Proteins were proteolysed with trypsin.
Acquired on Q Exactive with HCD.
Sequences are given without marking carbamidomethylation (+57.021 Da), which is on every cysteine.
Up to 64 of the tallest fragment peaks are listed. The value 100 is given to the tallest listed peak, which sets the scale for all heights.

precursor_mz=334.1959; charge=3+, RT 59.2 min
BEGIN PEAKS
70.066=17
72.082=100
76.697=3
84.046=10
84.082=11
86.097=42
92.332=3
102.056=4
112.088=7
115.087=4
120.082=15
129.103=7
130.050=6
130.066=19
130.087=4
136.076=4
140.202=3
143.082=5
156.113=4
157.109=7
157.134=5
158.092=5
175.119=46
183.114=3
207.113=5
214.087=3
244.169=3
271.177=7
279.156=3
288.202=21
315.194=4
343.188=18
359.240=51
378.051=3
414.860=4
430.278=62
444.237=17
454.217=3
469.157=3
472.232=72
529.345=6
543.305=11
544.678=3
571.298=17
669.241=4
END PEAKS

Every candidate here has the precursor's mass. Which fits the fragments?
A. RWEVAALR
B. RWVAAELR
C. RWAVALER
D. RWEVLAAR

(A)
Count the b and y ions that match: 8 for A, 3 for B, 2 for C and 6 for D.

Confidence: confident
Annotated peaks:
m/z 72.082: imm(V)
m/z 84.046: imm(E-H2O)
m/z 86.097: imm(L/I)
m/z 102.056: imm(E)
m/z 112.088: imm(R-NH3)
m/z 115.087: internal AA-CO
m/z 143.082: internal AA
m/z 157.109: y1-H2O
m/z 158.092: y1-NH3
m/z 175.119: y1
m/z 271.177: y2-NH3
m/z 288.202: y2
m/z 315.194: a2
m/z 343.188: b2
m/z 359.240: y3
m/z 430.278: y4
m/z 444.237: a3
m/z 454.217: b3-H2O
m/z 472.232: b3
m/z 529.345: y5
m/z 543.305: a4
m/z 571.298: b4